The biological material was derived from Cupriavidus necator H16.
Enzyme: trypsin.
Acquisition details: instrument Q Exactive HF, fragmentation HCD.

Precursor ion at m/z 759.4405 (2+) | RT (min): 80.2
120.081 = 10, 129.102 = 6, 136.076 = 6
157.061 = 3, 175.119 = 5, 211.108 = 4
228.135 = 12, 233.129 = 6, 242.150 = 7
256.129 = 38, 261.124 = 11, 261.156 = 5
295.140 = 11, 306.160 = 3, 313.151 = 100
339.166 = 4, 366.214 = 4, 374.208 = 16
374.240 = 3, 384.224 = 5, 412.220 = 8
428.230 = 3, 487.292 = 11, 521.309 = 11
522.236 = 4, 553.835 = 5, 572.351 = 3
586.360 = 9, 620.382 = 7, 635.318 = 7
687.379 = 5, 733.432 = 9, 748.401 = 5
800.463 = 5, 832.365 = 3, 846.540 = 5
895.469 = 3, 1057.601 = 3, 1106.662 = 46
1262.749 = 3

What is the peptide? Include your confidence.
1. [Formyl]-QVGVPYIIVFLNK, 0.90

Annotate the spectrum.
261.156 → y(2)
374.240 → y(3)
521.309 → y(4)
620.382 → y(5)
846.540 → y(7)
1106.662 → y(9)
553.835 → y(9)²⁺
1262.749 → y(11)
157.061 → b(1)
256.129 → b(2)
313.151 → b(3)
412.220 → b(4)
129.102 → y(1)-H2O
295.140 → b(3)-H2O
228.135 → a(2)
384.224 → a(4)
233.129 → internal PY-CO
261.124 → internal PY
374.208 → internal PYI
487.292 → internal PYII
586.360 → internal PYIIV
733.432 → internal PYIIVF
120.081 → imm(F)
136.076 → imm(Y)